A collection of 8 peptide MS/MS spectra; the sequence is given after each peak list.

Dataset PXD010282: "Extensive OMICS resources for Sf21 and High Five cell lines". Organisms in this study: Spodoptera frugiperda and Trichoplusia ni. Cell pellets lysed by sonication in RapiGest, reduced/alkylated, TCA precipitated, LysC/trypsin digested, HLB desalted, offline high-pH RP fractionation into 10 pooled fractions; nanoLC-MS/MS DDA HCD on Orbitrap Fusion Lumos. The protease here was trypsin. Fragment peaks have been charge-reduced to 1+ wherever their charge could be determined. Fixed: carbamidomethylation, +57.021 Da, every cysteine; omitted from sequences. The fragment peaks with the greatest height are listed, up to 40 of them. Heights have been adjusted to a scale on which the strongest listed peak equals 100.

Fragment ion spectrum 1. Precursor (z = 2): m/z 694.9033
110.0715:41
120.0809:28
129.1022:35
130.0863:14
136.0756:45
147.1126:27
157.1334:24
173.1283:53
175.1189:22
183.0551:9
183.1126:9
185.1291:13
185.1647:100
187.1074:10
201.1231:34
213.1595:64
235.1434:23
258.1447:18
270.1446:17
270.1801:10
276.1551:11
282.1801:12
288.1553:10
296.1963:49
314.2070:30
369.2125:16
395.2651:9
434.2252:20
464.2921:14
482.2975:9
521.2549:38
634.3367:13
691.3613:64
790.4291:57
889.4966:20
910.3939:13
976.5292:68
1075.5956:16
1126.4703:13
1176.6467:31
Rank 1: LVTVSVVGLSGTEK
Confidence: 99%
Competing matches: nothing close
Formula: C61H109N15O21 | Explained intensity: 75% | Cleavages seen: 11 of 13
Identified fragments:
110.0715:41 [unknown]
120.0809:28 [unknown]
129.1022:35 [y1-H2O]
130.0863:14 [y1-NH3]
136.0756:45 [unknown]
147.1126:27 [y1]
157.1334:24 [unknown]
173.1283:53 [int. VT-CO]
175.1189:22 [unknown]
183.0551:9 [unknown]
183.1126:9 [int. VT-H2O]
185.1291:13 [unknown]
185.1647:100 [a2]
187.1074:10 [int. VS]
201.1231:34 [int. VT]
213.1595:64 [b2]
235.1434:23 [unknown]
258.1447:18 [y2-H2O]
270.1446:17 [int. TVS-H2O]
270.1801:10 [int. VGL]
276.1551:11 [y2]
282.1801:12 [unknown]
288.1553:10 [int. TVS]
296.1963:49 [b3-H2O]
314.2070:30 [b3]
369.2125:16 [unknown]
395.2651:9 [b4-H2O]
434.2252:20 [y4]
464.2921:14 [unknown]
482.2975:9 [b5-H2O]
521.2549:38 [y5]
634.3367:13 [y6]
691.3613:64 [y7]
790.4291:57 [y8]
889.4966:20 [y9]
910.3939:13 [unknown]
976.5292:68 [y10]
1075.5956:16 [y11]
1126.4703:13 [unknown]
1176.6467:31 [y12]

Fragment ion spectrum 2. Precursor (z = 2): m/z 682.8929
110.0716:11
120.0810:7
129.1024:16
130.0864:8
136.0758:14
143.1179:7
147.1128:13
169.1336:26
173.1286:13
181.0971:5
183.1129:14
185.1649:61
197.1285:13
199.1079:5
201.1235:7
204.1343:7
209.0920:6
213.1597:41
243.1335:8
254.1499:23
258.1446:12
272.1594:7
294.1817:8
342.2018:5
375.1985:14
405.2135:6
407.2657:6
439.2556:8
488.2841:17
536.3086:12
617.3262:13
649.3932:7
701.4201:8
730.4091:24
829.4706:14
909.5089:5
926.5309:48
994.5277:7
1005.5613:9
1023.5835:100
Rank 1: VLEPPVLEIGNGK
Confidence: 99%
Competing matches: nothing close
Formula: C62H105N15O19 | Explained intensity: 75% | Cleavages seen: 10 of 12
Identified fragments:
110.0716:11 [unknown]
120.0810:7 [unknown]
129.1024:16 [y1-H2O]
130.0864:8 [y1-NH3]
136.0758:14 [unknown]
143.1179:7 [unknown]
147.1128:13 [y1]
169.1336:26 [int. PV-CO]
173.1286:13 [unknown]
181.0971:5 [unknown]
183.1129:14 [unknown]
185.1649:61 [a2]
197.1285:13 [int. PV]
199.1079:5 [unknown]
201.1235:7 [unknown]
204.1343:7 [y2]
209.0920:6 [unknown]
213.1597:41 [b2]
243.1335:8 [int. LE]
254.1499:23 [unknown]
258.1446:12 [unknown]
272.1594:7 [unknown]
294.1817:8 [int. PPV]
342.2018:5 [b3]
375.1985:14 [y4]
405.2135:6 [unknown]
407.2657:6 [int. PPVL]
439.2556:8 [b4]
488.2841:17 [y5]
536.3086:12 [b5]
617.3262:13 [y6]
649.3932:7 [int. PPVLEI]
701.4201:8 [unknown]
730.4091:24 [y7]
829.4706:14 [y8]
909.5089:5 [y9-NH3]
926.5309:48 [y9]
994.5277:7 [unknown]
1005.5613:9 [unknown]
1023.5835:100 [y10]

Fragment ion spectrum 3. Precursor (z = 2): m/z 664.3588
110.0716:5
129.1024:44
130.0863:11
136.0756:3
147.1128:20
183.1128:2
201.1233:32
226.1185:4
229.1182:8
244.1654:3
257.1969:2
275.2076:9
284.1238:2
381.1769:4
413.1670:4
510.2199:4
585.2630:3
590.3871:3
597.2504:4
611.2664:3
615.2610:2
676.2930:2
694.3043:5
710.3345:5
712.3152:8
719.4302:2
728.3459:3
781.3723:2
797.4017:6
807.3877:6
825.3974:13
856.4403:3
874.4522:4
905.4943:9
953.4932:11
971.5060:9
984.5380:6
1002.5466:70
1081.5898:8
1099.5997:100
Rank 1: DLPPGEETTIKK
Confidence: 99%
Competing matches: nothing close
Formula: C58H98N14O21 | Explained intensity: 78% | Cleavages seen: 7 of 11 | Protein: Eukaryotic translation initiation factor 3 subunit C (LOC118274724, A0A2H1V5U3)
Identified fragments:
110.0716:5 [unknown]
129.1024:44 [y1-H2O]
130.0863:11 [y1-NH3]
136.0756:3 [unknown]
147.1128:20 [y1]
183.1128:2 [unknown]
201.1233:32 [a2]
226.1185:4 [unknown]
229.1182:8 [b2]
244.1654:3 [unknown]
257.1969:2 [y2-H2O]
275.2076:9 [y2]
284.1238:2 [int. PGE]
381.1769:4 [int. PPGE]
413.1670:4 [int. PGEE]
510.2199:4 [int. PPGEE]
585.2630:3 [unknown]
590.3871:3 [y5]
597.2504:4 [unknown]
611.2664:3 [int. PPGEET]
615.2610:2 [int. PGEETT]
676.2930:2 [unknown]
694.3043:5 [unknown]
710.3345:5 [unknown]
712.3152:8 [unknown]
719.4302:2 [y6]
728.3459:3 [unknown]
781.3723:2 [unknown]
797.4017:6 [unknown]
807.3877:6 [unknown]
825.3974:13 [unknown]
856.4403:3 [unknown]
874.4522:4 [unknown]
905.4943:9 [y8]
953.4932:11 [unknown]
971.5060:9 [unknown]
984.5380:6 [y9-H2O]
1002.5466:70 [y9]
1081.5898:8 [y10-H2O]
1099.5997:100 [y10]

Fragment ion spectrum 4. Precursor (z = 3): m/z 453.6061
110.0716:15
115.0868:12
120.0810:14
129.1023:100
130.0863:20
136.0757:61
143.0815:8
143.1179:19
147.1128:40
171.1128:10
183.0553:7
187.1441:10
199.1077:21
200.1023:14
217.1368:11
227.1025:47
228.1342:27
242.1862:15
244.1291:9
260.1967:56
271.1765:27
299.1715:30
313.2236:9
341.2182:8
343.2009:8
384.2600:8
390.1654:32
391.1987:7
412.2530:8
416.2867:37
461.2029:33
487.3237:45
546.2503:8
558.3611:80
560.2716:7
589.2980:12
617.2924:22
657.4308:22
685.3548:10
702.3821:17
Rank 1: LKPEYAVAAGVLK
Confidence: 99%
Competing matches: nothing close
Formula: C64H107N15O17 | Explained intensity: 82% | Cleavages seen: 7 of 12
Identified fragments:
110.0716:15 [unknown]
115.0868:12 [int. AA-CO]
120.0810:14 [unknown]
129.1023:100 [y1-H2O]
130.0863:20 [y1-NH3]
136.0757:61 [Y immonium]
143.0815:8 [int. AA]
143.1179:19 [int. AV-CO]
147.1128:40 [y1]
171.1128:10 [int. AV]
183.0553:7 [unknown]
187.1441:10 [unknown]
199.1077:21 [int. PE-CO]
200.1023:14 [int. AAG]
217.1368:11 [unknown]
227.1025:47 [int. PE]
228.1342:27 [int. AGV]
242.1862:15 [b2]
244.1291:9 [unknown]
260.1967:56 [y2]
271.1765:27 [unknown]
299.1715:30 [int. VAAG]
313.2236:9 [unknown]
341.2182:8 [int. AGVL]
343.2009:8 [unknown]
384.2600:8 [unknown]
390.1654:32 [int. PEY]
391.1987:7 [unknown]
412.2530:8 [unknown]
416.2867:37 [y4]
461.2029:33 [int. PEYA]
487.3237:45 [y5]
546.2503:8 [unknown]
558.3611:80 [y6]
560.2716:7 [int. PEYAV]
589.2980:12 [unknown]
617.2924:22 [unknown]
657.4308:22 [y7]
685.3548:10 [b6-NH3]
702.3821:17 [b6]

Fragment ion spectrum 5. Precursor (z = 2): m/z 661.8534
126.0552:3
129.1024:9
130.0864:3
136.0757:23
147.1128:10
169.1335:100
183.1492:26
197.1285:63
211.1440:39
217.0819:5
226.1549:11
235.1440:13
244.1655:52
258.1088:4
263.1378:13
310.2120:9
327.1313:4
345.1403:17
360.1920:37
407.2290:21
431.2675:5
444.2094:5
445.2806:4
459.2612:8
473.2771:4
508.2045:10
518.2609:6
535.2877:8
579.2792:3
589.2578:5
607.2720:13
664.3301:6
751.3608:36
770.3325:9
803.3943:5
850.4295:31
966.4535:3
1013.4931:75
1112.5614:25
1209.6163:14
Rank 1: IPVYVSEQYPK
Confidence: 99%
Competing matches: nothing close
Formula: C63H95N13O18 | Explained intensity: 94% | Cleavages seen: 10 of 10
Identified fragments:
126.0552:3 [unknown]
129.1024:9 [y1-H2O]
130.0864:3 [y1-NH3]
136.0757:23 [Y immonium]
147.1128:10 [y1]
169.1335:100 [int. PV-CO]
183.1492:26 [a2]
197.1285:63 [int. PV]
211.1440:39 [b2]
217.0819:5 [int. SE]
226.1549:11 [y2-H2O]
235.1440:13 [int. VY-CO]
244.1655:52 [y2]
258.1088:4 [int. EQ]
263.1378:13 [int. VY]
310.2120:9 [b3]
327.1313:4 [int. SEQ-H2O]
345.1403:17 [int. SEQ]
360.1920:37 [int. PVY]
407.2290:21 [y3]
431.2675:5 [unknown]
444.2094:5 [int. VSEQ]
445.2806:4 [a4]
459.2612:8 [int. PVYV]
473.2771:4 [b4]
508.2045:10 [int. SEQY]
518.2609:6 [y4-NH3]
535.2877:8 [y4]
579.2792:3 [unknown]
589.2578:5 [unknown]
607.2720:13 [unknown]
664.3301:6 [y5]
751.3608:36 [y6]
770.3325:9 [unknown]
803.3943:5 [unknown]
850.4295:31 [y7]
966.4535:3 [unknown]
1013.4931:75 [y8]
1112.5614:25 [y9]
1209.6163:14 [y10]

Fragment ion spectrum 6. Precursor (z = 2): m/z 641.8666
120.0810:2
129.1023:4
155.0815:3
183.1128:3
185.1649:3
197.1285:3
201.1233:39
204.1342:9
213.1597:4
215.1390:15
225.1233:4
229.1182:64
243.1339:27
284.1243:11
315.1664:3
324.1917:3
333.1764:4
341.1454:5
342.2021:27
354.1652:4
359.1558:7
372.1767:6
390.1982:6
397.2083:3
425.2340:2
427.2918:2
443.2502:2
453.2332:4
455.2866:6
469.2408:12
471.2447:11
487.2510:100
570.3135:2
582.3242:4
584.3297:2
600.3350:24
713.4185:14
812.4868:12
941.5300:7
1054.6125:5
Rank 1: VELEVILPGEGK
Confidence: 99%
Competing matches: nothing close
Formula: C58H99N13O19 | Explained intensity: 95% | Cleavages seen: 9 of 11
Identified fragments:
120.0810:2 [unknown]
129.1023:4 [y1-H2O]
155.0815:3 [int. PG]
183.1128:3 [unknown]
185.1649:3 [int. VI-CO]
197.1285:3 [unknown]
201.1233:39 [a2]
204.1342:9 [y2]
213.1597:4 [int. VI]
215.1390:15 [int. EL-CO]
225.1233:4 [int. EL-H2O]
229.1182:64 [b2]
243.1339:27 [int. EL]
284.1243:11 [int. PGE]
315.1664:3 [y3-H2O]
324.1917:3 [b3-H2O]
333.1764:4 [y3]
341.1454:5 [int. PGEG]
342.2021:27 [b3]
354.1652:4 [int. ELE-H2O]
359.1558:7 [unknown]
372.1767:6 [int. ELE]
390.1982:6 [y4]
397.2083:3 [int. LPGE]
425.2340:2 [unknown]
427.2918:2 [unknown]
443.2502:2 [a4]
453.2332:4 [b4-H2O]
455.2866:6 [int. LEVI]
469.2408:12 [y5-H2O]
471.2447:11 [b4]
487.2510:100 [y5]
570.3135:2 [b5]
582.3242:4 [y6-H2O]
584.3297:2 [unknown]
600.3350:24 [y6]
713.4185:14 [y7]
812.4868:12 [y8]
941.5300:7 [y9]
1054.6125:5 [y10]

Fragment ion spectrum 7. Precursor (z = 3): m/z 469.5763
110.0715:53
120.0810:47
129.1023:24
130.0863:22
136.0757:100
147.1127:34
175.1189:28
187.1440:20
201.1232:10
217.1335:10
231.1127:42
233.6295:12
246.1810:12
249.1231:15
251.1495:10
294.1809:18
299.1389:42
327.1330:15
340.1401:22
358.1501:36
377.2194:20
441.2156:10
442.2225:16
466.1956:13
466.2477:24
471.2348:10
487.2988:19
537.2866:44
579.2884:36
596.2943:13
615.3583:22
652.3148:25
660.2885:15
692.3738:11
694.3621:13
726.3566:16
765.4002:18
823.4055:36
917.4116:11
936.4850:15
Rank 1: IGYHLEGPYMVK
Confidence: 99%
Competing matches: nothing close
Formula: C66H99N15O17S | Explained intensity: 39% | Cleavages seen: 6 of 11
Identified fragments:
110.0715:53 [H immonium]
120.0810:47 [unknown]
129.1023:24 [y1-H2O]
130.0863:22 [y1-NH3]
136.0757:100 [Y immonium]
147.1127:34 [y1]
175.1189:28 [unknown]
187.1440:20 [unknown]
201.1232:10 [unknown]
217.1335:10 [unknown]
231.1127:42 [unknown]
233.6295:12 [unknown]
246.1810:12 [y2]
249.1231:15 [unknown]
251.1495:10 [unknown]
294.1809:18 [unknown]
299.1389:42 [unknown]
327.1330:15 [unknown]
340.1401:22 [unknown]
358.1501:36 [int. GYH]
377.2194:20 [y3]
441.2156:10 [unknown]
442.2225:16 [unknown]
466.1956:13 [unknown]
466.2477:24 [unknown]
471.2348:10 [b4]
487.2988:19 [unknown]
537.2866:44 [unknown]
579.2884:36 [unknown]
596.2943:13 [unknown]
615.3583:22 [unknown]
652.3148:25 [unknown]
660.2885:15 [unknown]
692.3738:11 [unknown]
694.3621:13 [y6]
726.3566:16 [unknown]
765.4002:18 [unknown]
823.4055:36 [y7]
917.4116:11 [unknown]
936.4850:15 [y8]

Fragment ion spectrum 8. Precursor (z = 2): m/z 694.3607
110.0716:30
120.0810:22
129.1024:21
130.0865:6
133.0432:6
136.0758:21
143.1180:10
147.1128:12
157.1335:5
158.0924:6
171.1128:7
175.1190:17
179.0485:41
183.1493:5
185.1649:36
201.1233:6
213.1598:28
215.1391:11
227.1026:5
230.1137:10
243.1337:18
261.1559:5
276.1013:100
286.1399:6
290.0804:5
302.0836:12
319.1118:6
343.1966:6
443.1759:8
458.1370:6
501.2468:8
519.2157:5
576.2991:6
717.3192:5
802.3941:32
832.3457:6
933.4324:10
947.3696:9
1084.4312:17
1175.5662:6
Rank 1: LVLEMPESEVNK
Confidence: 99%
Competing matches: nothing close
Formula: C60H102N14O21S | Explained intensity: 30% | Cleavages seen: 6 of 11
Identified fragments:
110.0716:30 [unknown]
120.0810:22 [unknown]
129.1024:21 [y1-H2O]
130.0865:6 [y1-NH3]
133.0432:6 [unknown]
136.0758:21 [unknown]
143.1180:10 [unknown]
147.1128:12 [y1]
157.1335:5 [unknown]
158.0924:6 [unknown]
171.1128:7 [unknown]
175.1190:17 [unknown]
179.0485:41 [unknown]
183.1493:5 [unknown]
185.1649:36 [a2]
201.1233:6 [unknown]
213.1598:28 [b2]
215.1391:11 [unknown]
227.1026:5 [unknown]
230.1137:10 [unknown]
243.1337:18 [unknown]
261.1559:5 [y2]
276.1013:100 [unknown]
286.1399:6 [unknown]
290.0804:5 [unknown]
302.0836:12 [unknown]
319.1118:6 [unknown]
343.1966:6 [y3-NH3]
443.1759:8 [int. PESE]
458.1370:6 [unknown]
501.2468:8 [unknown]
519.2157:5 [unknown]
576.2991:6 [y5]
717.3192:5 [unknown]
802.3941:32 [y7]
832.3457:6 [unknown]
933.4324:10 [y8]
947.3696:9 [unknown]
1084.4312:17 [unknown]
1175.5662:6 [y10]